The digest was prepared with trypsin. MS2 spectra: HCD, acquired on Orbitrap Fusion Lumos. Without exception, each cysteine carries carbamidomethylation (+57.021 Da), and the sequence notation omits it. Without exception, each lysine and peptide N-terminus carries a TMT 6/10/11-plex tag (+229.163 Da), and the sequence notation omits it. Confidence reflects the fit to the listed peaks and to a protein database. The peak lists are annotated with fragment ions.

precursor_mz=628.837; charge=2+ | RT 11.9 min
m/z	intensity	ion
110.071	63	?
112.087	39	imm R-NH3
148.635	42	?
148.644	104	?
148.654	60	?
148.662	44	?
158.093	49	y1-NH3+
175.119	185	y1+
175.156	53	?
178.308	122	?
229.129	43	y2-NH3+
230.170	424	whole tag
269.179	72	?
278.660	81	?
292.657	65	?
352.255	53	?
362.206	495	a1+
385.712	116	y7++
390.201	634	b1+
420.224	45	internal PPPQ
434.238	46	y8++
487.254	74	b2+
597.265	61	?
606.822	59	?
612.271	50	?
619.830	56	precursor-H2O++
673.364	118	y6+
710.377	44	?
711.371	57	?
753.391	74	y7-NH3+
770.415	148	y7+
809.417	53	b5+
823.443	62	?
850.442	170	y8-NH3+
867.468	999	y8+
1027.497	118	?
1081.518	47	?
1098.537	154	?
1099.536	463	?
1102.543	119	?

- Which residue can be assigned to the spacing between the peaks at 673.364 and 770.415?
  Taking the difference yields 97.051, in agreement with proline (P), residue mass 97.053.

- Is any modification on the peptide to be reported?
  No.

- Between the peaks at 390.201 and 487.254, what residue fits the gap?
  The gap is 97.053, which matches proline (P), residue mass 97.053.

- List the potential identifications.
  CPPPQTTAR
Match confidence: 99%

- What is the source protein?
  Lysine--tRNA ligase, cytoplasmic (At3g11710, Q9ZPI1), residues 468 to 476 (other genes whose proteins hold it: 1).

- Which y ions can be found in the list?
  y1, y6, y7 and y8.

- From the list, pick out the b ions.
  b1, b2 and b5.

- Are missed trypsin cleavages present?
  No missed sites.